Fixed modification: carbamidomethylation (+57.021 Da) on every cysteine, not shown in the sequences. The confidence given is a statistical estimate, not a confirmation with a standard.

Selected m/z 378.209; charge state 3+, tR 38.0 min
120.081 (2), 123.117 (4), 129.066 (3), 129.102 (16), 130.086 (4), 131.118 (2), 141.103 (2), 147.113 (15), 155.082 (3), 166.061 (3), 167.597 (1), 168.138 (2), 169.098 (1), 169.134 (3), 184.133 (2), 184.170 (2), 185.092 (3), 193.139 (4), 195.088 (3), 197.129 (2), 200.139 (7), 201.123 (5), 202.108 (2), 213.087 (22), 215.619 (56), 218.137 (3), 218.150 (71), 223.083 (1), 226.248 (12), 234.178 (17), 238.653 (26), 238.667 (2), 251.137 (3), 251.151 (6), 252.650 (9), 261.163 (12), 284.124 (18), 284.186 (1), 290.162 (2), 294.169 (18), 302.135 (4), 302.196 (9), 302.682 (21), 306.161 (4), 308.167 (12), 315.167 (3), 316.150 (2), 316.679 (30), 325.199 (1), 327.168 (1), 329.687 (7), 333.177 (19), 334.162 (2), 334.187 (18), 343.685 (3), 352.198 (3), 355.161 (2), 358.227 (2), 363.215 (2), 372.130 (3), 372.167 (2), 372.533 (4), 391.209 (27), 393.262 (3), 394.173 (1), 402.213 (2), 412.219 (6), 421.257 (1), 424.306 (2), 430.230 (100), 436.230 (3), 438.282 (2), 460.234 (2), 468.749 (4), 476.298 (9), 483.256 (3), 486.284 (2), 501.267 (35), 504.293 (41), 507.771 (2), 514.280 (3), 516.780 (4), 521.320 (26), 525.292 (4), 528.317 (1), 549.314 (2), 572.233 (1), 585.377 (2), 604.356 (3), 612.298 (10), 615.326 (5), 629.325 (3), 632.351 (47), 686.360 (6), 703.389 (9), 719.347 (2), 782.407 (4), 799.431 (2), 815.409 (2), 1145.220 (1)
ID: T[-18.0106]LHGLQAPDAK
Estimated confidence: 90%
Formula: C50H81N15O15
Calculated monoisotopic mass: 1131.6037 Da
Matched intensity: 75%
Backbone bonds with an ion: 10 of 10
From protein: ATPase 11, plasma membrane-type (AHA11, Q9LV11)
Protein's organism: Arabidopsis thaliana
Neutral mass: 1131.605 Da
Explained peaks:
y1-H2O: 129.10
y1-NH3: 130.09
AP-CO internal: 141.10
y1: 147.11
b3^2: 167.60
AP internal: 169.10
a2: 169.13
PD-CO internal: 185.09
HG internal: 195.09
b2: 197.13
y2-H2O: 200.14
y2-NH3: 201.12
PD internal: 213.09
y4^2: 215.62
y2: 218.15
y5^2: 251.14
LH internal: 251.15
b5^2: 252.65
APD internal: 284.12
y6-H2O^2: 306.16
b6-NH3^2: 308.17
y6^2: 315.17
y3-NH3: 316.15
b6^2: 316.68
y3: 333.18
b3: 334.19
b7-NH3^2: 343.69
b7^2: 352.20
APDA internal: 355.16
a4: 363.22
parent-NH3^3: 372.53
b4: 391.21
y4-H2O: 412.22
LHGL internal: 421.26
y4: 430.23
HGLQ internal: 436.23
y9-NH3^2: 460.23
y9^2: 468.75
a5: 476.30
y5-H2O: 483.26
b5-H2O: 486.28
y5: 501.27
b5: 504.29
y10-NH3^2: 516.78
y10^2: 525.29
a6: 604.36
y6-NH3: 612.30
b6-NH3: 615.33
y6: 629.33
b6: 632.35
b7-NH3: 686.36
b7: 703.39
y8-NH3: 782.41
y8: 799.43

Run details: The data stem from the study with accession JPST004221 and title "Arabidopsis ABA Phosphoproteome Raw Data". Sample origin: Arabidopsis thaliana. Sample details: strain: Col-0; genotype: wild type; material: shoot; treatment: abscisic acid (ABA); dose: 50 µM; time: 90 min; extract: phosphopeptide enrichment (HAMMOC). The proteins had been digested by trypsin. Fragmentation by HCD; spectra measured on Q Exactive.